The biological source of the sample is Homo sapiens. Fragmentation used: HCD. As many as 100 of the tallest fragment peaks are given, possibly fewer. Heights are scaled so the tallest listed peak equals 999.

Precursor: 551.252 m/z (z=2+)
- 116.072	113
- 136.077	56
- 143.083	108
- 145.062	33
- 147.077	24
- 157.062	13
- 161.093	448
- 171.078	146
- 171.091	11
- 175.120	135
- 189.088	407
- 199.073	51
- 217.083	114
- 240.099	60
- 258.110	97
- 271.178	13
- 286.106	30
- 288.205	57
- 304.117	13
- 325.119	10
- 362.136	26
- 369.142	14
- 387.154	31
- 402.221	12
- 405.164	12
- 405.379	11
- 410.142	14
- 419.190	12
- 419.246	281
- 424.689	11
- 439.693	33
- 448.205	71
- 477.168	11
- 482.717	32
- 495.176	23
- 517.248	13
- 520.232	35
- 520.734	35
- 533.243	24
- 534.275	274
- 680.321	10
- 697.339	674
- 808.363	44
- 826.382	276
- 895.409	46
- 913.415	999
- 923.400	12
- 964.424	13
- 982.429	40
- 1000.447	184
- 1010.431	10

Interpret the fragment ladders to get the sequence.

The neutral mass of the precursor (m/z 551.252, 2+) is 1100.489 Da.

Reading from the C-terminal end, the y series starts at water plus a proton (19.018):
y1 175.120: +156.102 = R
y2 288.205: +113.085 = L/I
y3 419.246: +131.041 = M
y4 534.275: +115.029 = D
y5 697.339: +163.064 = Y
y6 826.382: +129.043 = E
y7 913.415: +87.033 = S
y8 1000.447: +87.032 = S
Gap from the last y ion to MH+: 101.05 = T

b ladder (N-terminus first), start = proton (1.007):
b2 189.088: +188.081 = possibly G + M, or S + T (order not shown)
b4 405.164: +216.076 = possibly D + T, or E + S (order not shown)

Matched peptide: TSSEYDMLR. Calculated mass: 1100.481 Da. Telling L from I takes more than these masses.

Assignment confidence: 99%
Ion assignments:
- 913.415: y7
- 697.339: y5
- 161.093: a2
- 189.088: b2
- 419.246: y3
- 826.382: y6
- 534.275: y4
- 1000.447: y8
- 171.078: b2-H2O
- 175.120: y1
- 217.083: internal SE
- 258.110: b3-H2O
- 448.205: y7-H2O++
- 288.205: y2
- 136.077: immonium Y
- 199.073: internal SE-H2O
- 895.409: y7-H2O
- 982.429: y8-H2O
- 387.154: b4-H2O
- 286.106: internal SSE-H2O
- 495.176: internal SEYD
- 410.142: internal YDM
- 304.117: internal SSE
- 271.178: y2-NH3
- 517.248: y4-NH3
- 402.221: y3-NH3
- 405.164: b4